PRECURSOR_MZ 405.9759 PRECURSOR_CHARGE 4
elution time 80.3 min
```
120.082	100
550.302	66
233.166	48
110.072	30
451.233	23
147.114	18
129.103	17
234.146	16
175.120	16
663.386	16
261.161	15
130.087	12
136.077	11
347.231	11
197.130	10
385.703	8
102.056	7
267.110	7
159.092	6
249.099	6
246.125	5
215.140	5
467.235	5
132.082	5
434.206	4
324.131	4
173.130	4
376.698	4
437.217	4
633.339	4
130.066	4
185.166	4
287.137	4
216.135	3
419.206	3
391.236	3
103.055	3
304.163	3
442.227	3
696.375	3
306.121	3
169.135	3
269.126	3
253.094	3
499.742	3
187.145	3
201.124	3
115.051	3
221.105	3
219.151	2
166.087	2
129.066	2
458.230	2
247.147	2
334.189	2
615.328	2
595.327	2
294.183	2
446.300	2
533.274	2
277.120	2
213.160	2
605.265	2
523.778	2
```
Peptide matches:
#1 EHGIPVHYLEVLSK (confidence 0.99)
Modifications: none; Molecular formula: C75H117N19O21; Calculated mass: 1619.8671 Da; Error: +4.5 ppm; Share of listed intensity explained: 33%; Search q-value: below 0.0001; Protein: Pyrimidine-specific carbamoyl phosphate synthase-aspartate carbamoyl transferase (URA2, A0A1D8PTD1); Residues: 1407-1420; Organism: Candida albicans; Precursor neutral mass: 1619.874 Da; Order not shown by the fragments: E1-H2, P5-V6
Peak assignments: 110.072 = immonium H; 147.114 = y1; 129.103 = y1-H2O; 234.146 = y2; 130.087 = y1-NH3; 136.077 = immonium Y; 347.231 = y3; 385.703 = b7++; 102.056 = a1; 267.110 = b2; 249.099 = b2-H2O; 215.140 = y4-NH3++; 467.235 = b8++; 324.131 = b3; 376.698 = b7-H2O++; 437.217 = b4; 633.339 = b6; 216.135 = y2-H2O; 419.206 = b4-H2O; 306.121 = b3-H2O; 458.230 = b8-H2O++; 334.189 = int(PVH); 615.328 = b6-H2O; 446.300 = y4; 523.778 = b9++

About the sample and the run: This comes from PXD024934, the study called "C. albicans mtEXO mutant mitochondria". The sample comes from Candida albicans. enzyme=trypsin. Acquisition: HCD on LTQ Orbitrap Elite.